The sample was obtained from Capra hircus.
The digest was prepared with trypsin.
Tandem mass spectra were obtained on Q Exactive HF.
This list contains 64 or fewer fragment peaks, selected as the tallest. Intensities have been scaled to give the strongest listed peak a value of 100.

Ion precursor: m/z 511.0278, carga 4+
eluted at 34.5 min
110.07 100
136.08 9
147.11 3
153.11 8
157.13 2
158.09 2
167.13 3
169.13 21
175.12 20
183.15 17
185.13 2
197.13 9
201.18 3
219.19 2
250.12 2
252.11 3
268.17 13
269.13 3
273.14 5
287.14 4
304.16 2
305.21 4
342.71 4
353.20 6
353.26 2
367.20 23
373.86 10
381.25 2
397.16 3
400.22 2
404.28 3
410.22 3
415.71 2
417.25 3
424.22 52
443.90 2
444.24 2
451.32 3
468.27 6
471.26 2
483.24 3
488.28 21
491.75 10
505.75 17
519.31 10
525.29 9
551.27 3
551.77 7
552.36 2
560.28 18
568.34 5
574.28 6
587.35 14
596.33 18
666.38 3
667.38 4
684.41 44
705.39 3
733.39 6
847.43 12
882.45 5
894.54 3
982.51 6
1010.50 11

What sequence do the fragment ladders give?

The 4+ precursor ion, m/z 511.0278, has neutral mass 2040.082 Da.

y series (read from the C-terminus; start 19.018, water plus a proton):
y1 175.12: +156.10 = R
y2 304.16: +129.04 = E
y3 417.25: +113.09 = L/I
y4 488.28: +71.03 = A
y5 587.35: +99.07 = V
y6 684.41: +97.06 = P
y8 894.54: +210.13 = possibly L/I + P
The whole peptide (MH+) lies 1146.55 above the last y ion, matching an unresolved gap

In the b series, reading runs from the N-terminus and begins at a proton (1.007):
b1 468.27: +467.26 = Y with the terminal +304.21
b2 525.29: +57.02 = G
b3 596.33: +71.04 = A
b4 733.39: +137.06 = H
b5 847.43: +114.04 = N
b6 1010.50: +163.07 = Y

The complement of y 894.54 lies 137.06 from b 1010.50: H

From these steps alone: [iTRAQ8plex]-YGAHNYH(210.13 Da)PVALER. Leu and Ile weigh the same, so both are written L.

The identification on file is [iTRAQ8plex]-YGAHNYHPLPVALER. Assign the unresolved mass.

The gap of 210.13 is PL, calculated 210.137.
Peptide mass: 2040.085 Da (calculated).

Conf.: 99%
Fragment annotation:
110.07  immonium H
424.22  b5²⁺
684.41  y6
367.20  b4²⁺
488.28  y4
169.13  internal PV-CO
175.12  y1
596.33  b3
505.75  b6²⁺
587.35  y5
268.17  internal PVA
847.43  b5
1010.50  b6
197.13  internal PV
136.08  immonium Y
525.29  b2
574.28  b7²⁺
468.27  b1
733.39  b4
982.51  a6
568.34  a3
287.14  y2-NH3
667.38  y6-NH3
342.71  y6²⁺
252.11  internal HN
666.38  y6-H2O
894.54  y8
417.25  y3
158.09  y1-NH3
185.13  internal AL
157.13  internal AL-CO
304.16  y2
471.26  y4-NH3
400.22  y3-NH3
415.71  b5-NH3²⁺
381.25  internal LPVA